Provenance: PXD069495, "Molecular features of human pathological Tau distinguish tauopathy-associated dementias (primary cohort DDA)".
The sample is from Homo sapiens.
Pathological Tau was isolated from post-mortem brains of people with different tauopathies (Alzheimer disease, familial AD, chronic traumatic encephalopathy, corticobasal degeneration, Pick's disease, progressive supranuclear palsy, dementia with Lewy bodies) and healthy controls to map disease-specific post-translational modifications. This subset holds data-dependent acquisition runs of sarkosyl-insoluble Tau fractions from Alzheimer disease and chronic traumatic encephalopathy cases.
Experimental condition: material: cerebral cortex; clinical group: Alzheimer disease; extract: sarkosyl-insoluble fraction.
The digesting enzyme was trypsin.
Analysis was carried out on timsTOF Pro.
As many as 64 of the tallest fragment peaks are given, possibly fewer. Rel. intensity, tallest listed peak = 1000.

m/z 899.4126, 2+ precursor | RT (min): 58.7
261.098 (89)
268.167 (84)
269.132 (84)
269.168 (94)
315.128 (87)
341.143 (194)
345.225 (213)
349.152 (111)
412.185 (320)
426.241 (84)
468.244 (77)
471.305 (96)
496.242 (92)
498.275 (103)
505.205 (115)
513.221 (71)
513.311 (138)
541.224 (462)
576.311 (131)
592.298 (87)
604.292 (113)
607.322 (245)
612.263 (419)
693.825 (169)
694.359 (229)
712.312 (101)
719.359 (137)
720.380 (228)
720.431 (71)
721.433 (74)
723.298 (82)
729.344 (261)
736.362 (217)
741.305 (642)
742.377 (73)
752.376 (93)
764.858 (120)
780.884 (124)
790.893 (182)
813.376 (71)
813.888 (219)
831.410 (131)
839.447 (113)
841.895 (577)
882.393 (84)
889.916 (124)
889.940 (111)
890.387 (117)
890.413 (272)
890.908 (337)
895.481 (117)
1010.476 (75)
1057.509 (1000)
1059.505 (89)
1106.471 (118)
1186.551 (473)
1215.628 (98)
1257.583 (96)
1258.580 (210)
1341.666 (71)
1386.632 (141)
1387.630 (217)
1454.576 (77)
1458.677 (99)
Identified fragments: 345.225 (y3), 607.322 (y5), 694.359 (y6), 831.410 (y7), 1057.509 (y9), 1186.551 (y10), 1257.583 (y11), 1386.632 (y12), 693.825 (y12(2+)), 729.344 (y13(2+)), 764.858 (y14(2+)), 813.376 (y15(2+)), 841.895 (y16(2+)), 341.143 (b4), 412.185 (b5), 541.224 (b6), 612.263 (b7), 741.305 (b8), 723.298 (b8-18), 890.413 (parent-18(2+)), 890.908 (parent-17(2+)), 1387.630 (y12 M+1)
Possible identities: {"DGPAAEAEPEHSFDGLR": "near certain"}
Mods: none
Elemental formula: C76H112N22O29
Precursor error: +7.8 ppm
Bonds covered: 12 of 16
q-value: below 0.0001
Protein match: Plectin (PLEC, Q15149)
Taxon: Homo sapiens
Neutral mass: 1796.811 Da